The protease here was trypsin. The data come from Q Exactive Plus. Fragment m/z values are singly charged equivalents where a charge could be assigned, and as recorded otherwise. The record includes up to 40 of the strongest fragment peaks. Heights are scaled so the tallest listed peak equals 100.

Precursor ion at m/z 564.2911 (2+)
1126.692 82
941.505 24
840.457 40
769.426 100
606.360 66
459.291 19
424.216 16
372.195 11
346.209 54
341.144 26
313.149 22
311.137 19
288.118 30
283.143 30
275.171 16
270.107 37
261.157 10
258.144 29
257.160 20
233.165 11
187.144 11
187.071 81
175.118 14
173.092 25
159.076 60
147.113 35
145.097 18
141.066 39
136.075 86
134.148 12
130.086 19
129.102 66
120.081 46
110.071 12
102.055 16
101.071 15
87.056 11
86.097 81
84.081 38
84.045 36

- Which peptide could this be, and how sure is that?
  GETAYFIAQK (prob. 0.99)

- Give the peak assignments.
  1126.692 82 [unassigned]
941.505 24 [y8]
840.457 40 [y7]
769.426 100 [y6]
606.360 66 [y5]
459.291 19 [y4]
424.216 16 [unassigned]
372.195 11 [unassigned]
346.209 54 [y3]
341.144 26 [b4-H2O]
313.149 22 [unassigned]
311.137 19 [internal-YF]
288.118 30 [b3]
283.143 30 [internal-YF-CO]
275.171 16 [y2]
270.107 37 [b3-H2O]
261.157 10 [internal-FI]
258.144 29 [y2-NH3]
257.160 20 [y2-H2O]
233.165 11 [internal-FI-CO]
187.144 11 [unassigned]
187.071 81 [b2]
175.118 14 [unassigned]
173.092 25 [internal-TA]
159.076 60 [a2]
147.113 35 [y1]
145.097 18 [internal-TA-CO]
141.066 39 [unassigned]
136.075 86 [immonium Y]
134.148 12 [unassigned]
130.086 19 [y1-NH3]
129.102 66 [y1-H2O]
120.081 46 [immonium F]
110.071 12 [unassigned]
102.055 16 [immonium E]
101.071 15 [immonium Q]
87.056 11 [unassigned]
86.097 81 [immonium L/I]
84.081 38 [immonium K-NH3]
84.045 36 [immonium E-H2O]